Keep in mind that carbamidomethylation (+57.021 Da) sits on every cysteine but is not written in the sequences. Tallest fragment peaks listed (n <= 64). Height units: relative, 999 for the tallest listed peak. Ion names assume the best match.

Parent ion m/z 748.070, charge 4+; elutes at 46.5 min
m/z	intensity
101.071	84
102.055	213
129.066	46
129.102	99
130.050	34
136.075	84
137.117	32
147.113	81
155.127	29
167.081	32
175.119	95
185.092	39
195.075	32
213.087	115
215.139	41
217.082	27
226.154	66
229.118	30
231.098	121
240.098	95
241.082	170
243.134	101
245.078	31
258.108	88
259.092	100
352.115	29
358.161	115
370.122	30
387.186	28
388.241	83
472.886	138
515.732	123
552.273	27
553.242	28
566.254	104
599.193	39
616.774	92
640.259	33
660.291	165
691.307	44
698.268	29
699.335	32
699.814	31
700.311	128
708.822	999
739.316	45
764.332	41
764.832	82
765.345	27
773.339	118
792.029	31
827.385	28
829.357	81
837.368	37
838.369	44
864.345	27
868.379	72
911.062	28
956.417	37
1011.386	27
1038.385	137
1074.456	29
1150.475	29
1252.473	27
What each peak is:
175.119 y1 +R
388.241 y3 +GR
515.732 y9++
566.254 y10++ +T
616.774 y11++ +T
660.291 y12++ +S
708.822 y13++ +P
472.886 y13+++
773.339 y14++ +E
837.368 y15++ +Q
829.357 y23+++
259.092 b2 +EE
243.134 y4-H2O++
358.161 y6-H2O++
699.814 y13-H2O++
700.311 y13-NH3++
764.332 y14-H2O++
764.832 y14-NH3++
241.082 b2-H2O
370.122 b3-H2O
599.193 b5-H2O
1011.386 b9-NH3
102.055 a1
231.098 a2
167.081 internal PS-H2O
185.092 internal PS
217.082 internal ED-CO
226.154 internal PK
240.098 internal EQ-H2O
245.078 internal ED
258.108 internal EQ
387.186 internal PSTT
101.071 imm Q
Candidate peptides: {"EEEDNPKGEGTEQEPSTTPEADDDGRR as its M+1 isotope": "probable, 85%"}
Molecular formula: C117H182N36O56 | Calculated mass: 2987.2500 Da | Precursor neutral mass: 2988.251 Da (M+1 peak) | Order not fixed by the main ion series: E3-D4, N5-E12, P19-D24, G25-R26

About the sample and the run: The sample comes from Homo sapiens. Sample conditions: material: formalin-fixed paraffin-embedded tumor tissue; clinical group: diffuse large B-cell lymphoma; mixed: patient tumor and super-SILAC cell line standard; extract: tryptic peptides, strong anion exchange fractionation. Digestion was done with trypsin. The fragmentation method was HCD.